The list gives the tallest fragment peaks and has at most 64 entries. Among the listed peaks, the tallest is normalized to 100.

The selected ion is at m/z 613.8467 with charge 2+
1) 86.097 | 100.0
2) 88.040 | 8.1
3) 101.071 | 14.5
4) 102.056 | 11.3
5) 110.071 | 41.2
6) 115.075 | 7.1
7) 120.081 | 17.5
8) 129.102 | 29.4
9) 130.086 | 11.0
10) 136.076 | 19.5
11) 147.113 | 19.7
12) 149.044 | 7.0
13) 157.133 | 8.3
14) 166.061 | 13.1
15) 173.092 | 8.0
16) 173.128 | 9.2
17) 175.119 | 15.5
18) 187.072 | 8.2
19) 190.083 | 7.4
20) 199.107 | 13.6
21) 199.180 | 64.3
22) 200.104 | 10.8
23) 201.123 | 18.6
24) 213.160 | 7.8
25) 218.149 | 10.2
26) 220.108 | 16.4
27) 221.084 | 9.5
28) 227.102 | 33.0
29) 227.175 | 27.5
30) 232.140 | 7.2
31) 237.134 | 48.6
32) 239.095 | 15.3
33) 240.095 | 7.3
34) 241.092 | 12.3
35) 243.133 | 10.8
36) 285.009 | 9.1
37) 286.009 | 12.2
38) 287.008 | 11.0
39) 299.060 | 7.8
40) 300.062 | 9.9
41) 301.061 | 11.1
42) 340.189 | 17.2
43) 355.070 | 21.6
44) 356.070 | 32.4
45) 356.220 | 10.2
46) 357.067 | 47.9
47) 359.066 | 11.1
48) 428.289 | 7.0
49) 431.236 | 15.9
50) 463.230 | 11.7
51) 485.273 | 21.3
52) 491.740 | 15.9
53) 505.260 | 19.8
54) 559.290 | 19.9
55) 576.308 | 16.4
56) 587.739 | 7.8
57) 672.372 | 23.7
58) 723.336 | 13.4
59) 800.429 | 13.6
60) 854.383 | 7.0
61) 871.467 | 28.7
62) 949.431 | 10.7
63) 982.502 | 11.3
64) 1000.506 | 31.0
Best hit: LLEAQLQAQGR (0.99)
Modifications: none
Explained intensity: 34%
From protein: Unconventional myosin-Vb (MYO5B, A0A8P0T007)
Organism: Canis lupus
Order taken from the database: A8-Q9
Explained peaks: 86.097: immonium L/I; 101.071: immonium Q; 102.056: immonium E; 175.119: y1; 199.180: a2; 227.175: b2; 232.140: y2; 356.220: b3; 431.236: y4; 559.290: y5; 672.372: y6; 800.429: y7; 871.467: y8; 982.502: y9-H2O; 1000.506: y9

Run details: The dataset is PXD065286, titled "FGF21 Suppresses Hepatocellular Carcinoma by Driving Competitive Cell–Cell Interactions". The sample derives from Canis lupus familiaris. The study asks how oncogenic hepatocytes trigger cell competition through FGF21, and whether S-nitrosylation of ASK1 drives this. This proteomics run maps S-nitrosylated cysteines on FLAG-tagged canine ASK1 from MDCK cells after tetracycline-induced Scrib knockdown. Experimental condition: strain: MDCK; material: cells; genotype: FLAG-tagged ASK1 stable expression with tetracycline-inducible Scrib shRNA; extract: biotin switch, anti-FLAG immunoprecipitation of ASK1, trypsin digest. For digestion, trypsin was used. These spectra were measured on Q Exactive.